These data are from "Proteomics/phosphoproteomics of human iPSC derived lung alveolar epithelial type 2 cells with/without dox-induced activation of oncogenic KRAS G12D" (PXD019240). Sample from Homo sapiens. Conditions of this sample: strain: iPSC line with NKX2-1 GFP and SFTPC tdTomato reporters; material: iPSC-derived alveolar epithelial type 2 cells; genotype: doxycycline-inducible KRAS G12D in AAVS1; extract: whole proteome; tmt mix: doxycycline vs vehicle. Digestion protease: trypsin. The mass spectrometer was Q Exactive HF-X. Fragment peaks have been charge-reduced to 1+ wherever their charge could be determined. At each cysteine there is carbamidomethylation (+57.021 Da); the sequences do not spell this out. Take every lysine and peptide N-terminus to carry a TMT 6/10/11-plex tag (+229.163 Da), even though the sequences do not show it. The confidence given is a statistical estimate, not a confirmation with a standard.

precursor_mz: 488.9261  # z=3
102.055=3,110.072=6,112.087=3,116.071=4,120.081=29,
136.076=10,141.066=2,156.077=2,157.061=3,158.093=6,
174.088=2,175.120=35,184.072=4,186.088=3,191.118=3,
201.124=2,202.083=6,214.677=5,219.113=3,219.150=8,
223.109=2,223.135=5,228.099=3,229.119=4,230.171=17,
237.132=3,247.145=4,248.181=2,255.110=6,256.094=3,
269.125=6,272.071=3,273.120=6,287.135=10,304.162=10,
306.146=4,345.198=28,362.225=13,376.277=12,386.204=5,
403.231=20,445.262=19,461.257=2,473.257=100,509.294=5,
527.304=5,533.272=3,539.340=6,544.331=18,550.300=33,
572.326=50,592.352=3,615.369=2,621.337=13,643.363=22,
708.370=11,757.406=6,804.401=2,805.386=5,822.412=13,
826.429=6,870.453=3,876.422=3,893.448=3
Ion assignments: y1 +R = 175.120; y2 +E = 304.162; y3 +V = 403.231; y4 +F = 550.300; y5 +A = 621.337; y6 +S = 708.370; y7 +N = 822.412; y8 +A = 893.448; b1 +D = 345.198; b2 +Q = 473.257; b3 +V = 572.326; b4 +A = 643.363; b5 +N = 757.406; y1-NH3 = 158.093; y2-NH3 = 287.135; y3-NH3 = 386.204; y4-NH3 = 533.272; y7-H2O = 804.401; y7-NH3 = 805.386; y8-NH3 = 876.422; b6-H2O = 826.429; a2 = 445.262; a3 = 544.331; a4 = 615.369; internal NS-CO = 174.088; internal NS-H2O = 184.072; internal AN = 186.088; internal AF-CO = 191.118; internal VE-CO = 201.124; internal NS = 202.083; internal AF = 219.113; internal FV-CO = 219.150; internal VE = 229.119; internal FV = 247.145; internal ANS-H2O = 255.110; internal ANS = 273.120; internal SAF = 306.146; immonium E = 102.055; immonium R-NH3 = 112.087; immonium F = 120.081; cleaved tag = 230.171
Proposed sequence: DQVANSAFVER
Est. probability: 0.99
Modified residues: only the fixed ones; Monoisotopic mass: 1463.7571 Da; Mass error: -0.5 ppm; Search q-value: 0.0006; Protein's organism: Homo sapiens